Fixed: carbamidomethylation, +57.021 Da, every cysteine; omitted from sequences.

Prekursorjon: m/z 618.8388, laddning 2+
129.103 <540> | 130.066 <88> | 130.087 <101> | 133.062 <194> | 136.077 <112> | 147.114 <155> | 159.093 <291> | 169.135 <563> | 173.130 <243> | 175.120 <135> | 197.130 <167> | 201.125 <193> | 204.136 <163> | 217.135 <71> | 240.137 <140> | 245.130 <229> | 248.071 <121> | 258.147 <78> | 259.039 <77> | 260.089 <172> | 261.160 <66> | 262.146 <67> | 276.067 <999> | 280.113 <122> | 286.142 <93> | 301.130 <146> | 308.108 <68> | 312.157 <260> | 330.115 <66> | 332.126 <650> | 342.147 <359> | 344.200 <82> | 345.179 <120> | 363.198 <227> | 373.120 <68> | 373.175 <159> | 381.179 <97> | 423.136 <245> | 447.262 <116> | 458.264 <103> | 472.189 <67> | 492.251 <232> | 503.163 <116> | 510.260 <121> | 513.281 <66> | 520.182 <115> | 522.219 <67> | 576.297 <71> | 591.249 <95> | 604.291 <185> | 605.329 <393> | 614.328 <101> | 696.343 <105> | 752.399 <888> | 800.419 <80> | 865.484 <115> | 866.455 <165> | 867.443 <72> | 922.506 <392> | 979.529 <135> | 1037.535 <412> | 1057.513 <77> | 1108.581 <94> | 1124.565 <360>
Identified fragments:
m/z 129.103: y_1-H2O
m/z 130.087: y_1-NH3
m/z 147.114: y_1
m/z 159.093: immonium W
m/z 240.137: b_2-H2O
m/z 258.147: b_2
m/z 262.146: y_2
m/z 345.179: y_3-H2O
m/z 492.251: y_4-H2O
m/z 510.260: y_4
m/z 696.343: y_5
m/z 866.455: y_7
m/z 979.529: y_8
m/z 1108.581: y_9
Putative peptide: KEIGLWFTDK
Assignment confidence: probable, 90%
Modifications: none | Molecular formula: C59H89N13O16 | Monoisotopic mass: 1235.6550 Da | Mass error: +6.5 ppm | Intensity explained: 19% | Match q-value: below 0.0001 | Protein's organism: Bombyx mori | Neutral mass: 1235.663 Da | Order taken from the database: G4-L5, F7-T8
Apparently also in the isolation window: LSDGLFLETSR (2+), giving y_1 175.120, b_2 201.125, b_4 373.175, y_5 605.329, y_6 752.399, y_7 865.484, y_8 922.506, y_9 1037.535, y_10 1124.565

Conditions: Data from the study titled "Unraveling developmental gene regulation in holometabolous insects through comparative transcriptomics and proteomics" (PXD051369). organism=Bombyx mori. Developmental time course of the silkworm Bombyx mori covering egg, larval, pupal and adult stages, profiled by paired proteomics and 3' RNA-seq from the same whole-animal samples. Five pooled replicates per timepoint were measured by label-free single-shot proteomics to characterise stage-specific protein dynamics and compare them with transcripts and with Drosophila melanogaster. Experimental condition: material: whole animal; time: egg, freshly laid (white); stage: egg. The digest was prepared with trypsin. Precursors were fragmented using HCD; instrument: Orbitrap Exploris 480.